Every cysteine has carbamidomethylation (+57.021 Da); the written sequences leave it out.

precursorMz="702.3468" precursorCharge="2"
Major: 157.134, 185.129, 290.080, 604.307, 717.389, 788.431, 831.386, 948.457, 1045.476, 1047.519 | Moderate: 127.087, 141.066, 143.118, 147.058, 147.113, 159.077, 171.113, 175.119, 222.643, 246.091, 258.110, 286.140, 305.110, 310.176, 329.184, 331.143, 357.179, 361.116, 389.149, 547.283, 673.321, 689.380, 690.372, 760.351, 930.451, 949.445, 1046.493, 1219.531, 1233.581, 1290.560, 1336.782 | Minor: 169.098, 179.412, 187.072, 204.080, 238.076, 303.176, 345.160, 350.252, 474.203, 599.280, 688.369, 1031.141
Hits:
* VAN(deam)AVCALGATAER | confident
Modified residues: deamidation on N3 | Neutral mass: 1402.679 Da | Order not fixed by the main ion series: V1-A2, A10-E13
Explained peaks:
ion	m/z
y1	175.119
y5	547.283
y6	604.307
y7	717.389
y8	788.431
y9	948.457
y10	1047.519
y12	1233.581
b2	171.113
b3	286.140
b4	357.179
y9-H2O	930.451
a2	143.118
a4	329.184
int. AN(deam)A	258.110
int. AVC	331.143
int. CAL	345.160

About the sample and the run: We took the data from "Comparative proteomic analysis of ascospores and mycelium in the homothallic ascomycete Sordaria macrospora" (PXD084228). Taxon: Sordaria macrospora. Proteolysis: trypsin. Recorded with HCD fragmentation (instrument: Q Exactive HF).